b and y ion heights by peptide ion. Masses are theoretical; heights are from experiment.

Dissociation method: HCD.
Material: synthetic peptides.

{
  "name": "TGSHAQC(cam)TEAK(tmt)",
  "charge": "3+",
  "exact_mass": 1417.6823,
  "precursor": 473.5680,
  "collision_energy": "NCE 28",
  "mass_to_charge": [159.0764, 224.1601, 291.6352, 371.6505, 376.2757, 419.2205, 422.1743, 447.3128, 454.2045, 486.6956, 576.3555, 582.2631, 677.4031, 742.2937, 843.3414],
  "rel_int": [200, 400, 500, 700, 4299, 400, 400, 9999, 300, 600, 3798, 1899, 1200, 1100, 500],
  "ann": ["b2", "y2 2+", "b6 2+", "b7 2+", "y1", "y5 2+", "b8 2+", "y2", "b5", "b9 2+", "y3", "b6", "y4", "b7", "b8"]
}

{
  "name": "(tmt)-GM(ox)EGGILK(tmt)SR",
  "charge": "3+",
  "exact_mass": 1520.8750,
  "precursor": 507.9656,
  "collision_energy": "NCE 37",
  "mass_to_charge": [175.1190, 262.1510, 287.1917, 310.2081, 366.7501, 423.2921, 434.2271, 451.8029, 480.3136, 544.8349, 563.2697, 619.4089, 620.2911, 630.8729, 674.3890, 677.3126, 732.4929, 790.3967, 959.6199],
  "rel_int": [4848, 909, 606, 303, 909, 303, 303, 606, 9999, 4243, 909, 606, 303, 606, 1212, 2424, 909, 909, 303],
  "ann": ["y1", "y2", "b1", "y3 2+", "y4 2+", "y5 2+", "b2", "y6 2+", "y7 2+", "y8 2+", "b3", "y3", "b4", "b8 2+", "b9 2+", "b5", "y4", "b6", "y7"]
}

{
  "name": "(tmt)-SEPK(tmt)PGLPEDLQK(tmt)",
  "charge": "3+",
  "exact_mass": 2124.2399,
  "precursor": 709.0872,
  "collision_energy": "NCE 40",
  "mass_to_charge": [317.2022, 376.2757, 446.2448, 450.7814, 479.7740, 499.3078, 504.3343, 527.8185, 543.2976, 584.3605, 613.3531, 617.4184, 632.8869, 697.4082, 732.4453, 754.9217, 791.9821, 811.4637, 840.5084, 861.4879, 875.4930, 900.5555, 905.0297, 958.5406, 1054.6298, 1071.6248, 1128.6462, 1167.7137, 1225.6990, 1393.8091, 1508.8361],
  "rel_int": [4499, 8100, 9999, 6601, 800, 700, 5200, 8598, 1100, 5097, 300, 7797, 200, 1000, 3401, 4499, 200, 500, 1500, 1600, 300, 1999, 100, 8300, 800, 700, 600, 600, 3798, 100, 300],
  "ann": ["b1", "y1", "b2", "b4 2+", "y6 2+", "b5 2+", "y2", "b6 2+", "b3", "b7 2+", "y9 2+", "y3", "b8 2+", "b9 2+", "y4", "b10 2+", "y10 2+", "b11 2+", "y11 2+", "y5", "b12 2+", "b4", "y12 2+", "y6", "b6", "y7", "y8", "b7", "y9", "b9", "b10"]
}

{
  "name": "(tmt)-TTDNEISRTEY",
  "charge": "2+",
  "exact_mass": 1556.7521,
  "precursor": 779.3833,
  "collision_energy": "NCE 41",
  "mass_to_charge": [182.0812, 328.1559, 331.2179, 412.1714, 432.2656, 547.2925, 568.2725, 573.8013, 624.3251, 655.3046, 661.3354, 688.8464, 768.3887, 790.3781, 897.4312, 903.4621, 990.4941, 1011.4742, 1126.5011, 1227.5488],
  "rel_int": [900, 400, 2199, 200, 1000, 6801, 700, 500, 200, 800, 5200, 500, 1800, 9999, 400, 1600, 1000, 5000, 500, 800],
  "ann": ["y1", "y5 2+", "b1", "y3", "b2", "b3", "y4", "b8 2+", "b9 2+", "y5", "b4", "b10 2+", "y6", "b5", "y7", "b6", "b7", "y8", "y9", "y10"]
}

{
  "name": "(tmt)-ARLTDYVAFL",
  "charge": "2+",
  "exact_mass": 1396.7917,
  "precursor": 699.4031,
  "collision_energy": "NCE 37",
  "mass_to_charge": [132.1019, 279.1703, 350.2074, 393.7372, 457.3084, 475.2689, 524.8030, 560.3217, 633.8558, 671.4402, 786.4671, 949.5305, 1048.5989, 1119.6360, 1266.7043],
  "rel_int": [500, 3100, 100, 9999, 200, 4799, 6801, 8998, 1300, 100, 2300, 1600, 1200, 1999, 100],
  "ann": ["y1", "y2", "y3", "b5 2+", "b2", "b6 2+", "b7 2+", "b8 2+", "b9 2+", "b4", "b5", "b6", "b7", "b8", "b9"]
}

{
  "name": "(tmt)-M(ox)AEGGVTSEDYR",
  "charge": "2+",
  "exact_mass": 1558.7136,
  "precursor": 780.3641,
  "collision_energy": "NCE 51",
  "mass_to_charge": [175.1190, 338.1823, 377.2056, 453.2092, 582.2518, 669.2839, 691.3282, 983.4429],
  "rel_int": [5200, 9999, 300, 400, 200, 400, 200, 200],
  "ann": ["y1", "y2", "b1", "y3", "y4", "y5", "b5", "y9"]
}

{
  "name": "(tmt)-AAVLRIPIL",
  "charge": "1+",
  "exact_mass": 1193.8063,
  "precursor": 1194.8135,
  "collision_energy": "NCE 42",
  "mass_to_charge": [245.1860, 301.2073, 342.2387, 372.2444, 471.3128, 584.3969, 611.4239, 724.5080, 740.4980, 853.5821],
  "rel_int": [200, 4699, 400, 9701, 9999, 5000, 300, 200, 2500, 200],
  "ann": ["y2", "b1", "y3", "b2", "b3", "b4", "y5", "y6", "b5", "b6"]
}

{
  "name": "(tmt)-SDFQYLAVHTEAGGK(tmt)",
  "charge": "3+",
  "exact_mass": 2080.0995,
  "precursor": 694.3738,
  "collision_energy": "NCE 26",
  "mass_to_charge": [376.2757, 432.2292, 433.2972, 464.7561, 490.3187, 514.2903, 549.8089, 561.3558, 645.8376, 687.8826, 690.3984, 696.3615, 707.3562, 760.8828, 791.4460, 796.4013, 824.9120, 870.4195, 928.5049, 983.5035, 1054.5406, 1153.6091],
  "rel_int": [2666, 1333, 1333, 8666, 6000, 1999, 666, 6000, 6664, 666, 6664, 5331, 1333, 5331, 9999, 5331, 1333, 2666, 3999, 1999, 4665, 6664],
  "ann": ["y1", "b2", "y2", "y7 2+", "y3", "y8 2+", "y9 2+", "y4", "b9 2+", "y11 2+", "y5", "b10 2+", "b4", "b11 2+", "y6", "b12 2+", "b13 2+", "b5", "y7", "b6", "b7", "b8"]
}

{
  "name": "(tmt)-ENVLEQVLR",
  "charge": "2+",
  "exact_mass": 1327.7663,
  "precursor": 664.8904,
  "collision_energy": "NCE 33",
  "mass_to_charge": [175.1190, 288.2030, 359.2128, 387.2714, 473.2557, 515.3300, 572.3242, 644.3726, 685.4082, 757.4567, 814.4508, 856.5251, 942.5094, 970.5680, 1041.5778, 1154.6619],
  "rel_int": [9999, 1000, 4199, 600, 2800, 5898, 6000, 1899, 7099, 2900, 7997, 1500, 9301, 5898, 6498, 4099],
  "ann": ["y1", "y2", "b1", "y3", "b2", "y4", "b3", "y5", "b4", "y6", "b5", "y7", "b6", "y8", "b7", "b8"]
}

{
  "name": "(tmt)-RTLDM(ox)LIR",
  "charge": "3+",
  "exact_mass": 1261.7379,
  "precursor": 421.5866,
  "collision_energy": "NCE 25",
  "mass_to_charge": [175.1190, 193.6393, 244.1631, 288.2030, 358.2186, 401.2871, 431.7363, 488.2784, 544.8204, 548.3225, 663.3494],
  "rel_int": [2820, 256, 256, 769, 9999, 1025, 1025, 1794, 1794, 2307, 513],
  "ann": ["y1", "b1 2+", "b2 2+", "y2", "b4 2+", "y3", "b5 2+", "b6 2+", "b7 2+", "y4", "y5"]
}

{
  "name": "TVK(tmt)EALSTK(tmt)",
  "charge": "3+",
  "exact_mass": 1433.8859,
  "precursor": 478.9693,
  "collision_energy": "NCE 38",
  "mass_to_charge": [201.1234, 279.6943, 344.2156, 376.2757, 379.7341, 477.3234, 479.7922, 564.3555, 617.8922, 677.4395, 687.4238, 748.4766, 758.4610, 877.5192],
  "rel_int": [1899, 1200, 500, 5800, 300, 4399, 500, 9999, 2700, 5000, 1400, 1100, 1500, 400],
  "ann": ["b2", "b3 2+", "b4 2+", "y1", "b5 2+", "y2", "b7 2+", "y3", "y7 2+", "y4", "b4", "y5", "b5", "y6"]
}